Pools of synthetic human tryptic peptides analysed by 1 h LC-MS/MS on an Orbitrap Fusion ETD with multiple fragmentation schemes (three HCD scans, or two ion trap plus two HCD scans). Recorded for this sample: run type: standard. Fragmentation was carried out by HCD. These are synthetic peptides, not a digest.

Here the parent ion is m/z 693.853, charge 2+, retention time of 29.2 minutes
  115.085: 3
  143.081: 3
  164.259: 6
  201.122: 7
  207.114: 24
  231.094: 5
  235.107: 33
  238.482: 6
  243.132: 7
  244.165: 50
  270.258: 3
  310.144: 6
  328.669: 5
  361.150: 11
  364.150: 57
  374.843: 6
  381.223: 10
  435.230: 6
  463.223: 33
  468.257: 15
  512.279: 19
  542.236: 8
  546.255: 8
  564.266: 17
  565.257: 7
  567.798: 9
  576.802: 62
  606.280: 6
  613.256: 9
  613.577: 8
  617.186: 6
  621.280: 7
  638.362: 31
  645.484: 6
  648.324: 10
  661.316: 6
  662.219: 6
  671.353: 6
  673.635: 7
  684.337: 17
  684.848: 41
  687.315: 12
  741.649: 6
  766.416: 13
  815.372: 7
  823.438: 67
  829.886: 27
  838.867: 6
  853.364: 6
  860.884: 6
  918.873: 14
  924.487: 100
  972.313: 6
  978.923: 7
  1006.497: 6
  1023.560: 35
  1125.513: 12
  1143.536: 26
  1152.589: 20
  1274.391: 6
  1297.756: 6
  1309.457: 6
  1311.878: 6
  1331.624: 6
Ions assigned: 244.165 y2 +PK, 381.223 y3 +H, 468.257 y4 +S, 638.362 y6 +GL, 766.416 y7 +Q, 823.438 y8 +G, 924.487 y9 +T, 1023.560 y10 +V, 512.279 y10 2+, 1152.589 y11 +E, 576.802 y11 2+, 235.107 b2 +SF, 364.150 b3 +E, 463.223 b4 +V, 564.266 b5 +T, 621.280 b6 +G, 1006.497 b10, 1143.536 b11 +H, 567.798 y11-H2O 2+, 546.255 b5-H2O, 1125.513 b11-H2O, 207.114 a2, 684.848 parent-H2O 2+, 201.122 internal VT
Top candidate: SFEVTGQGLSHPK
Confidence in the match: very strong, 99%
Alternatives: nothing close
Mods: none | Formula: C61H95N17O20 | Cleavages seen: 9 of 12 | Measured neutral mass: 1385.691 Da